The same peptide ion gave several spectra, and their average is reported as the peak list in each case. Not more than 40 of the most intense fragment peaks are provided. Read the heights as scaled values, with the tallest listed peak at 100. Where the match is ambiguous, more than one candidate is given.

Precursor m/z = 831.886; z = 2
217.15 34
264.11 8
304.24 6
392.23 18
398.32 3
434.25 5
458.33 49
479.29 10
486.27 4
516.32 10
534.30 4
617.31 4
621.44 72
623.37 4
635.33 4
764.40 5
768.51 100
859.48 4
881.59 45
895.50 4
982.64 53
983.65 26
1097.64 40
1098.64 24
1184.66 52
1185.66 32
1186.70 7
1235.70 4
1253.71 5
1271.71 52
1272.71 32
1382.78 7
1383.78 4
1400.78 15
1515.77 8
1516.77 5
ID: FDESSDTLFYSVPR
Chance of being right: 99%
Other contenders: nothing close
Modified residues: none; Chemical formula: C75H107N17O26; Calculated mass: 1661.7573 Da; Share of listed intensity explained: 86%; Cleavages seen: 10 of 13
Fragment matches: y4 = 458.33, y5 = 621.44, y6 = 768.51, y7 = 881.59, y8 = 982.64, y9 = 1097.64, y10 = 1184.66, y11 = 1271.71, y12 = 1400.78, y13 = 1515.77, b3 = 392.23, b4 = 479.29, b8 = 895.50, y11-H2O = 1253.71, y12-H2O = 1382.78, b7-H2O = 764.40, y8 isotope = 983.65, y9 isotope = 1098.64, y10 isotope = 1185.66, y11 isotope = 1272.71, y13 isotope = 1516.77

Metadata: Sample organism: Zea mays. The experiment used HCD for fragmentation. Fragments were measured at unit resolution, so match them within 0.5 m/z.